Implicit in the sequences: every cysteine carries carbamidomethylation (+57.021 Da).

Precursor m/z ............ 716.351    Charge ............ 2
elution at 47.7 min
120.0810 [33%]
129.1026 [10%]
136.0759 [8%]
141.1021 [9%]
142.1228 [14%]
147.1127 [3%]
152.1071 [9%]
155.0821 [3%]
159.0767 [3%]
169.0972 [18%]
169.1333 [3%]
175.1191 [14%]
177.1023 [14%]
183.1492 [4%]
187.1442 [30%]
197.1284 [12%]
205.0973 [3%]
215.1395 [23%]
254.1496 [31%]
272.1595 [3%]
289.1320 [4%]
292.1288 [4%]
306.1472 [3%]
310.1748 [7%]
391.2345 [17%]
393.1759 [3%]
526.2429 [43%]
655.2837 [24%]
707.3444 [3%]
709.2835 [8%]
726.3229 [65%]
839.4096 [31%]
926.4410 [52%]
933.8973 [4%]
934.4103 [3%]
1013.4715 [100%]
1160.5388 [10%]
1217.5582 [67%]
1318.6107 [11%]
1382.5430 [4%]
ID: LTGFSSLAEGYMR (0.99)
Monoisotopic mass: 1430.6864 Da
Bond coverage: 10 of 12
Species: Homo sapiens
Peak assignments: 1013.4715 [y9], 1217.5582 [y11], 726.3229 [y6], 926.4410 [y8], 526.2429 [y4], 120.0810 [immonium F], 839.4096 [y7], 254.1496 [b3-H2O], 187.1442 [a2], 655.2837 [y5], 215.1395 [b2], 177.1023 [internal GF-CO], 175.1191 [y1], 197.1284 [b2-H2O], 1318.6107 [y12], 1160.5388 [y10], 136.0759 [immonium Y], 292.1288 [internal GFS], 289.1320 [y2-NH3], 205.0973 [internal GF], 159.0767 [internal TG], 306.1472 [internal TGF], 272.1595 [b3], 707.3444 [parent-H2O^2+], 393.1759 [internal TGFS]

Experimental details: The biological material was derived from Homo sapiens. Which fragmentation method? HCD.